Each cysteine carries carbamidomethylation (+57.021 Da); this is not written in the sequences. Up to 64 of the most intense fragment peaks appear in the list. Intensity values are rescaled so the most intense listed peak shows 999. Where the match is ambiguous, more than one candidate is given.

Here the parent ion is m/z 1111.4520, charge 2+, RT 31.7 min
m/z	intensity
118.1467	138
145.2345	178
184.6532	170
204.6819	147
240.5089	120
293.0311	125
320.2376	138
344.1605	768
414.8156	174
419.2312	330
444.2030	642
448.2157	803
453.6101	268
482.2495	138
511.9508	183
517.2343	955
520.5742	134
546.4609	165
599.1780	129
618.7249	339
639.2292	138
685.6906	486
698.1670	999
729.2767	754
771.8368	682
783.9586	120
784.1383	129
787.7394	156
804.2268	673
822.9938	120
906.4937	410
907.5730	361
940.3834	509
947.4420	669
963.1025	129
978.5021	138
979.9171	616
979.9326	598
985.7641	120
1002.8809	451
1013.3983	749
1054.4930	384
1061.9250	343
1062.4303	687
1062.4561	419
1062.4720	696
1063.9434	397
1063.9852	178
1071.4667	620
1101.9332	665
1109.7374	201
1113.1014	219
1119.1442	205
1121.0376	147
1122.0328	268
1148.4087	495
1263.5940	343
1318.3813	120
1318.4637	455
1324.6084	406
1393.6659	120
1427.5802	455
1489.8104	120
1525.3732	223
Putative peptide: no peptide assigned
Measured neutral mass: 2220.889 Da

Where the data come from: The sample material stems from Homo sapiens. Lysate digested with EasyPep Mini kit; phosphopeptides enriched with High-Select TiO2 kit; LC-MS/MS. Recorded for this sample: strain: HEK293T; material: cell lysate; extract: TiO2 phosphopeptide enrichment. Digestion: trypsin.